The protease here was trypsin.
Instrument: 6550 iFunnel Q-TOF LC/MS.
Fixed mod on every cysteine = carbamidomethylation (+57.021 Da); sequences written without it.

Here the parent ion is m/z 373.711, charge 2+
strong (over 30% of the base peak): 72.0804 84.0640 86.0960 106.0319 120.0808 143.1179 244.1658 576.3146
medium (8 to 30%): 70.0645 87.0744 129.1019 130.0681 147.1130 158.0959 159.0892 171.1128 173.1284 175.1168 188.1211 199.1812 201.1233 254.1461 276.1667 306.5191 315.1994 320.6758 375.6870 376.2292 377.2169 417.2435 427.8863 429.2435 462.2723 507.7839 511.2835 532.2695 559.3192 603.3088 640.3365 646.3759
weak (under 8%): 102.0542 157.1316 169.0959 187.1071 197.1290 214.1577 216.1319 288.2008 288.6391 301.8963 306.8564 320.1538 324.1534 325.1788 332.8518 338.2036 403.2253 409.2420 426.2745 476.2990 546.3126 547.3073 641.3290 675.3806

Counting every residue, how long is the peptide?
Number of residues: 7.

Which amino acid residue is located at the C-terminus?
K, lysine.

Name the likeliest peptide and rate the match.
1) AVNFAPK, confident

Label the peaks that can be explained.
70.0645	imm P
72.0804	imm V
120.0808	imm F
129.1019	y1-H2O
143.1179	a2
147.1130	y1
171.1128	b2
244.1658	y2
315.1994	y3
462.2723	y4
576.3146	y5
675.3806	y6

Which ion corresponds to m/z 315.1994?
m/z 315.1994 corresponds to y3, i.e. the last 3 residues (APK), charge 1+.